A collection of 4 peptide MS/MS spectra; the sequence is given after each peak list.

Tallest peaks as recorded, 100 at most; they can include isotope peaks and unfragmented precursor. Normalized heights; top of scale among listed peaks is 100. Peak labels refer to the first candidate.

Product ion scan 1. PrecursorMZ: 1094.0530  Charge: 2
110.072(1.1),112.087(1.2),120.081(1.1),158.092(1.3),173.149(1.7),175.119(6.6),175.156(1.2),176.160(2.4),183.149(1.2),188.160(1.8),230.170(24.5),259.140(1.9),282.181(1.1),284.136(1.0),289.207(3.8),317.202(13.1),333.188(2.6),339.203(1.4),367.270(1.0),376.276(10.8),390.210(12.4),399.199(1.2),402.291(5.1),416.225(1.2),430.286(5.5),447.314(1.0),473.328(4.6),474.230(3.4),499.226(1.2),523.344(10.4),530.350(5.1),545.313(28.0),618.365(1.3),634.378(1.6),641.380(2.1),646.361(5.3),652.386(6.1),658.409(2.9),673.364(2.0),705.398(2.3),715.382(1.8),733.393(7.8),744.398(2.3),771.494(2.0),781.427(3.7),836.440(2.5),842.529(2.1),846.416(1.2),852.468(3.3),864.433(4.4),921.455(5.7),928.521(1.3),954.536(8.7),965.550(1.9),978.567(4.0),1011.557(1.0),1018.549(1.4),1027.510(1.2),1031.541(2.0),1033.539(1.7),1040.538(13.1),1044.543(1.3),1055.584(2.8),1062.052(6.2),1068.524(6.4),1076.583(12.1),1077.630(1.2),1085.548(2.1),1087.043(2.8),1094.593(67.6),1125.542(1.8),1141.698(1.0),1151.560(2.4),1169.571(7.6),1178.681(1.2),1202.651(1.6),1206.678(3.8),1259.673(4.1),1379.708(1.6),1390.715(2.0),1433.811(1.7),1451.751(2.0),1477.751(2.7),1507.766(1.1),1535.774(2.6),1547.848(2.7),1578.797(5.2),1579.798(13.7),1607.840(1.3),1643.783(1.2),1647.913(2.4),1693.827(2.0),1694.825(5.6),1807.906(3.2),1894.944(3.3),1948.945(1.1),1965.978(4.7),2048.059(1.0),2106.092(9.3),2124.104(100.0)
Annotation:
y1 +R	175.119
y3 +GT	333.188
b1 +[TMT6plex]-S	317.202
b2 +I	430.286
b3 +D	545.313
b4 +T	646.361
b5 +S	733.393
b6 +M	864.433
b7 +G	921.455
b8 +F	1068.524
b9 +T	1169.571
b11 +PL	1379.708
b13 +AG	1507.766
y1-NH3	158.092
y2-NH3	259.140
y4-CH4SO	416.225
y7-CH4SO	673.364
y8-CH4SO	744.398
y10-CH4SO	954.536
y11-CH4SO	1055.584
y12-CH4SO	1202.651
y13-CH4SO	1259.673
y14-CH4SO	1390.715
y15-CH4SO	1477.751
y16-CH4SO	1578.797
y17-CH4SO	1693.827
b5-H2O	715.382
b6-H2O	846.416
b9-H2O	1151.560
a1	289.207
a2	402.291
a4	618.365
a5	705.398
a6	836.440
parent-CH4SO^2	1062.052
parent-NH3^2	1085.548
internal-PLA	282.181
internal-PLAG	339.203
immonium R-NH3	112.087
immonium F	120.081
tag ion	230.170
Proposed peptide: [TMT6plex]-SIDTSMGFTPLAGVTM[Oxidation]GTR [confident, 99%]
Matched intensity: 35%; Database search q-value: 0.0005

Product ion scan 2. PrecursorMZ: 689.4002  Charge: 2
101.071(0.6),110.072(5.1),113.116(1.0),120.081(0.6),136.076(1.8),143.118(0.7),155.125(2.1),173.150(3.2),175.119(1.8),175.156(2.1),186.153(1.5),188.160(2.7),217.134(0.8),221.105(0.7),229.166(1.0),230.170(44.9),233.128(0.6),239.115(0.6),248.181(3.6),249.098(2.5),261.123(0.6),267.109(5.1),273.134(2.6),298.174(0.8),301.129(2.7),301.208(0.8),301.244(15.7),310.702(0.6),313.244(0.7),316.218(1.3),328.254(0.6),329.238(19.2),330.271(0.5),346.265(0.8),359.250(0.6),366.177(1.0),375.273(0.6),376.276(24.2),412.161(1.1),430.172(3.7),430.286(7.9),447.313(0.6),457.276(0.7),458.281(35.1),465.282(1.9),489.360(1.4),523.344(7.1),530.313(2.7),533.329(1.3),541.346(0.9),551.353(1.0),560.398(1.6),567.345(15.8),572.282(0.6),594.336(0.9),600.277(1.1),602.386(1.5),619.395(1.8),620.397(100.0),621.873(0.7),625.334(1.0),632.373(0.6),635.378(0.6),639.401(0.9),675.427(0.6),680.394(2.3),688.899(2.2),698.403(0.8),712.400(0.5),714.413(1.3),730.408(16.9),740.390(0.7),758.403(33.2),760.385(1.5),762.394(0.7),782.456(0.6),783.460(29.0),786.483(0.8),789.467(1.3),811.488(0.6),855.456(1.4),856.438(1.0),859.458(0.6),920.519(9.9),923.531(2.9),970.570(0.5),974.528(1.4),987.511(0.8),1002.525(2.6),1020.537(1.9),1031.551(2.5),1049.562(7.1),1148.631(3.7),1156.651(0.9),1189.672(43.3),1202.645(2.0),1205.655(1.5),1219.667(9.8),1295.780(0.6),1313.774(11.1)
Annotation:
y1 +K[TMT6plex]	376.276
y2 +F	523.344
y3 +P	620.397
y4 +Y	783.460
y5 +H	920.519
y6 +E	1049.562
b1 +[TMT6plex]-V	329.238
b2 +E	458.281
b4 +HY	758.403
b5 +P	855.456
b6 +F	1002.525
y1-NH3	359.250
y3-H2O	602.386
y6-H2O	1031.551
b4-H2O	740.390
a1	301.244
a2	430.286
a3	567.345
a4	730.408
a6	974.528
parent-H2O^2	680.394
internal-YP-CO	233.128
internal-EH-CO	239.115
internal-EH-H2O	249.098
internal-YP	261.123
internal-EH	267.109
internal-HY-CO	273.134
internal-HY	301.129
internal-EHY-H2O	412.161
internal-EHY	430.172
immonium H	110.072
immonium F	120.081
immonium Y	136.076
tag ion	230.170
Proposed peptide: [TMT6plex]-VEHYPFK[TMT6plex] [confident, 99%]
Matched intensity: 74%; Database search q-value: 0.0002

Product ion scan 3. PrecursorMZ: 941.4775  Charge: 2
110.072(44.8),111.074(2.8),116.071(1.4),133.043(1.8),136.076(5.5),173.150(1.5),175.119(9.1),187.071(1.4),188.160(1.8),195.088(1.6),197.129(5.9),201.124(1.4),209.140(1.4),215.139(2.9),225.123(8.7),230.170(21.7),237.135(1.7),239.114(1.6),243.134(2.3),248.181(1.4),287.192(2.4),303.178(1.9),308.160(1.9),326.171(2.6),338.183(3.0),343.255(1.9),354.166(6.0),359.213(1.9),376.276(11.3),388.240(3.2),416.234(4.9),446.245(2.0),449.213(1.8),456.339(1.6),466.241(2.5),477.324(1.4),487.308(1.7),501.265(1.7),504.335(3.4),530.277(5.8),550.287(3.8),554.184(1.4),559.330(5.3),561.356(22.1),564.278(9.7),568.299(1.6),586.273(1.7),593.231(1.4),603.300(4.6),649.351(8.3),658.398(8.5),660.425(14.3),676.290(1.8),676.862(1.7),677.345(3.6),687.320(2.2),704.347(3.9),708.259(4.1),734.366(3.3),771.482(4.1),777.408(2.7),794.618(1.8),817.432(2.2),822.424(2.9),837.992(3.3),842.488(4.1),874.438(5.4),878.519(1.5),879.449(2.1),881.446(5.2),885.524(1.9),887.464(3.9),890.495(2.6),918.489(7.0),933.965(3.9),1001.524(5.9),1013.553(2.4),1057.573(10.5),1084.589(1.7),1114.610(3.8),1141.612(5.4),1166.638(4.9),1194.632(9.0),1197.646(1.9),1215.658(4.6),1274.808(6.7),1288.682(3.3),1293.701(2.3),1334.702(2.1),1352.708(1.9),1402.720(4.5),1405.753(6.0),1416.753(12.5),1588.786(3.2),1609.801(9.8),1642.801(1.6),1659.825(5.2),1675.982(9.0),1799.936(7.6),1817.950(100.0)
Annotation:
y1 +R	175.119
y2 +Q	303.178
y3 +Y	466.241
y4 +H	603.300
y5 +T	704.347
y6 +I	817.432
b1 +[TMT6plex]-G	287.192
b2 +E	416.234
b3 +N	530.277
b4 +F	677.345
b5 +G	734.366
b7 +AL	918.489
y3-NH3	449.213
y4-NH3	586.273
y5-NH3	687.320
y8-CH4SO	1013.553
y9-CH4SO	1084.589
y10-CH4SO	1141.612
y11-CH4SO	1288.682
y12-CH4SO	1402.720
b8-CH4SO	1001.524
b9-CH4SO	1114.610
b10-CH4SO	1215.658
b11-CH4SO	1352.708
a2	388.240
a4	649.351
a7	890.495
immonium H	110.072
immonium Y	136.076
tag ion	230.170
immonium H iso1	111.074
Proposed peptide: [TMT6plex]-GENFGALM[Oxidation]ITHYQR [confident, 99%]
Matched intensity: 32%; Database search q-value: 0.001

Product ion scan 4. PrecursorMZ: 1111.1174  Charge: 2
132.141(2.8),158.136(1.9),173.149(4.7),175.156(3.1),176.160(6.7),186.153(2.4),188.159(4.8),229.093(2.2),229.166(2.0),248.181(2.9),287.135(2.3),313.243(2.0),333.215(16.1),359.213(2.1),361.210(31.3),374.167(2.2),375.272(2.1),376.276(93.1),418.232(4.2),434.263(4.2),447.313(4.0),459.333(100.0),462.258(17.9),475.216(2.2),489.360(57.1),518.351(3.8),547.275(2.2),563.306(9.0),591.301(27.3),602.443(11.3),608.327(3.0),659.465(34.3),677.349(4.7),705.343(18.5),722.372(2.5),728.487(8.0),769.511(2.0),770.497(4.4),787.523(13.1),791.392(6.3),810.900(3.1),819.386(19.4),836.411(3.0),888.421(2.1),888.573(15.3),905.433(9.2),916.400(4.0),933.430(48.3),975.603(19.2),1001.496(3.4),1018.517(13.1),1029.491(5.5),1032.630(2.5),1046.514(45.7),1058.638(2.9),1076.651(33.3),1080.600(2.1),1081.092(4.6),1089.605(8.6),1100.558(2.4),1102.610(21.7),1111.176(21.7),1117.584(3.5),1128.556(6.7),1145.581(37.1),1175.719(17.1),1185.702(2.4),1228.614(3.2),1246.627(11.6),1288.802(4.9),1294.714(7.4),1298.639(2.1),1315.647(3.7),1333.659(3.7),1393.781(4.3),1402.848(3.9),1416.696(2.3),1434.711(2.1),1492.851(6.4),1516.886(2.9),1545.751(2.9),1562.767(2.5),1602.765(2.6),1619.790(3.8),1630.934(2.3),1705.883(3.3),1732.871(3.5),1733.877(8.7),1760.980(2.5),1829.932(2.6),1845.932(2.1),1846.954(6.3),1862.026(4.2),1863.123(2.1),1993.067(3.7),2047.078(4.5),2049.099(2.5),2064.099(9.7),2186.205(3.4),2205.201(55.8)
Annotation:
y1 +K[TMT6plex]	376.276
y2 +I	489.360
y3 +I	602.443
y4 +G	659.465
y5 +Q	787.523
y6 +T	888.573
y7 +S	975.603
y8 +T	1076.651
y9 +V	1175.719
y10 +L	1288.802
y11 +N	1402.848
y12 +N	1516.886
y13 +N	1630.934
b1 +[TMT6plex]-M	361.210
b2 +T	462.258
b3 +E	591.301
b4 +N	705.343
b5 +N	819.386
b6 +N	933.430
b7 +L	1046.514
b8 +V	1145.581
b9 +T	1246.627
b10 +S	1333.659
b11 +T	1434.711
b12 +Q	1562.767
b13 +G	1619.790
b14 +I	1732.871
y5-NH3	770.497
y8-H2O	1058.638
b6-NH3	916.400
b7-NH3	1029.491
b8-NH3	1128.556
b9-H2O	1228.614
b10-H2O	1315.647
b11-H2O	1416.696
b12-NH3	1545.751
b13-NH3	1602.765
a1	333.215
a2	434.263
a3	563.306
a4	677.349
a5	791.392
a6	905.433
a7	1018.517
a8	1117.584
parent-NH3^2	1102.610
internal-NN	229.093
internal-TQG	287.135
internal-STQG	374.167
Proposed peptide: [TMT6plex]-MTENNNLVTSTQGIIK[TMT6plex] [confident, 99%]
Matched intensity: 67%; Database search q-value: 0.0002

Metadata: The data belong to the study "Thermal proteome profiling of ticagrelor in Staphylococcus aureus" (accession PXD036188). The biological material was derived from Staphylococcus aureus. Sample details: tmt mix: ticagrelor doses and temperatures (2D thermal proteome profiling). Proteolytic enzyme: trypsin. Measurements were performed with Q Exactive as the instrument.